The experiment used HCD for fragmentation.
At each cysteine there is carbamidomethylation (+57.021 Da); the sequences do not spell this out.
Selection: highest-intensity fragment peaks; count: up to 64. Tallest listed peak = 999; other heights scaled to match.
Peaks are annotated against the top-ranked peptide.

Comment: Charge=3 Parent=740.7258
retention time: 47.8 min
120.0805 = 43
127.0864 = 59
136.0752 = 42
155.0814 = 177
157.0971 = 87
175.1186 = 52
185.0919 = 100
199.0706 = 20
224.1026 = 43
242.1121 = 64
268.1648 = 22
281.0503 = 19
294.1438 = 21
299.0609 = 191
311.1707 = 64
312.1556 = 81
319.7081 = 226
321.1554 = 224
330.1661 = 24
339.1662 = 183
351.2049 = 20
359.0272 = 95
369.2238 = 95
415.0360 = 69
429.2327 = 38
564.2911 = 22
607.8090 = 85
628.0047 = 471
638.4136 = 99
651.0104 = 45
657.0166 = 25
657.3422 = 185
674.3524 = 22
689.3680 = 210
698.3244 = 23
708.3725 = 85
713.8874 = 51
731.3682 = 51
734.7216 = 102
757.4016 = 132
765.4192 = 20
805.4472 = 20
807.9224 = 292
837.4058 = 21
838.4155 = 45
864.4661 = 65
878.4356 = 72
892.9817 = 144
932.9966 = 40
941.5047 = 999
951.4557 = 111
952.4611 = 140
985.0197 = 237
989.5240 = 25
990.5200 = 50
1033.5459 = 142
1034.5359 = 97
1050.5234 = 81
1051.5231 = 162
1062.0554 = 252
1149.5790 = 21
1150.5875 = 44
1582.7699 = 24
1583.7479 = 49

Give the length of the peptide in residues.
It contains 22 residues.

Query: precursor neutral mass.
Taking the proton mass 1.00728 off the m/z and then multiplying by 3 gives 2219.156 Da.

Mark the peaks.
175.1186,y1
369.2238,y3
638.4136,y5
319.7081,y5++
564.2911,y10++
607.8090,y11++
657.3422,y12++
713.8874,y13++
757.4016,y14++
807.9224,y15++
864.4661,y16++
892.9817,y17++
941.5047,y18++
985.0197,y19++
657.0166,y19+++
1033.5459,y20++
689.3680,y20+++
1062.0554,y21++
708.3725,y21+++
155.0814,b2
339.1662,b4
1582.7699,b17
932.9966,y18-NH3++
321.1554,b4-H2O
127.0864,a2
311.1707,a4
734.7216,parent-H2O+++
157.0971,internal PS-CO
185.0919,internal PS
224.1026,internal GPS-H2O
242.1121,internal GPS
268.1648,internal PGL

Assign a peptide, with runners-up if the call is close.
1. PGPSPGLTSIVSGTSEDLRPPR 0.99